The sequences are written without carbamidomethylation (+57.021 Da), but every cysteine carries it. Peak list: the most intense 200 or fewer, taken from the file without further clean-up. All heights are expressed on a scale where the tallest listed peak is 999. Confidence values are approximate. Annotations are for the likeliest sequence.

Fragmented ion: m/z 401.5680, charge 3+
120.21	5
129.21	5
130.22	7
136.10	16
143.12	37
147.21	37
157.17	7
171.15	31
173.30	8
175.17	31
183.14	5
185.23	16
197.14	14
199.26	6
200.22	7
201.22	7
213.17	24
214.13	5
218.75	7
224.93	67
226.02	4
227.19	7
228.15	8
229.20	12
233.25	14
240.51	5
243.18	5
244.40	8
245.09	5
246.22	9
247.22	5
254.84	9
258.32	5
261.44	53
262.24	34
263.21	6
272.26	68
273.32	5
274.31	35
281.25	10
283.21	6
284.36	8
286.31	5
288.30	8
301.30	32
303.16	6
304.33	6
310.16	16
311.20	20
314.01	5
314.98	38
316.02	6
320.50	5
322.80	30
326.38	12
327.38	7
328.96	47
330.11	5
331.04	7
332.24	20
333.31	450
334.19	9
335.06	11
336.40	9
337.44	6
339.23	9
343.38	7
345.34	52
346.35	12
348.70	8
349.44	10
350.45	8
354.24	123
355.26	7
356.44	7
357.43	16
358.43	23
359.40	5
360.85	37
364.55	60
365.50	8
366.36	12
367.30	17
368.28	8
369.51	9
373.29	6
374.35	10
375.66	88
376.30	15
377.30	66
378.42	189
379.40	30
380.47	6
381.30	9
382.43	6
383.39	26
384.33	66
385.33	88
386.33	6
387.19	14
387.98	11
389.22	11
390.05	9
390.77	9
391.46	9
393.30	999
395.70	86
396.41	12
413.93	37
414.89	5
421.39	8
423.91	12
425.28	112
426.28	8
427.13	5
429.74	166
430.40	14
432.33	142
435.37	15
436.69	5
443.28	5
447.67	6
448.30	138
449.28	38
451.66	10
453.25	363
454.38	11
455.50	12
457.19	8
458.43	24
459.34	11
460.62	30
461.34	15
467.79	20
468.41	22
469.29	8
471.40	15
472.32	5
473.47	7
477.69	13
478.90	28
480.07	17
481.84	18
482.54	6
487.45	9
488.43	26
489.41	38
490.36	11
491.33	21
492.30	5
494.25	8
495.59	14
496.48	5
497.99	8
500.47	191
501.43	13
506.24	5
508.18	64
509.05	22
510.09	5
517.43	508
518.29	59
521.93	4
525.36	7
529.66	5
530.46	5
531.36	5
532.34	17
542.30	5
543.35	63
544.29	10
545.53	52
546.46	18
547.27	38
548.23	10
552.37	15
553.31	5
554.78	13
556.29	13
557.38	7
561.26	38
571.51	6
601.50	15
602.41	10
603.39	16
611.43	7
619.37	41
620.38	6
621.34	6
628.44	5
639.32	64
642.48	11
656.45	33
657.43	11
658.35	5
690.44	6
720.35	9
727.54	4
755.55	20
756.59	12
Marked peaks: 175.17 is y1 +R; 377.30 is y3 +N(deam)S; 448.30 is y4 +A; 547.27 is y5 +V; 274.31 is y5++; 545.53 is y10++; 171.15 is b2 +IG; 543.35 is b5 +KFP; 656.45 is b6 +L; 755.55 is b7 +V; 378.42 is b7++; 395.70 is prec-H2O+++; 449.28 is y4 iso1; 544.29 is b5 iso1; 548.23 is y5 iso1; 657.43 is b6 iso1; 756.59 is b7 iso1
Candidate: IGKFPLVAN(deam)SR (probable)
Chemical formula: C55H91N15O15
Theoretical neutral mass: 1201.6819 Da
Matched intensity: 13%
Bond coverage: 7 of 10
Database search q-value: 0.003

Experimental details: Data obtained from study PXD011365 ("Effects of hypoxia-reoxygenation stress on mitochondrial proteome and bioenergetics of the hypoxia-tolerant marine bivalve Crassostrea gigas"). Sample: Magallana gigas. Sample conditions: material: gill mitochondria; extract: phosphoprotein-enriched mitochondrial proteins. Proteolysis was carried out with trypsin. Note that fragmentation was by CID. Fragment masses are of low resolution, good to about 0.5 m/z.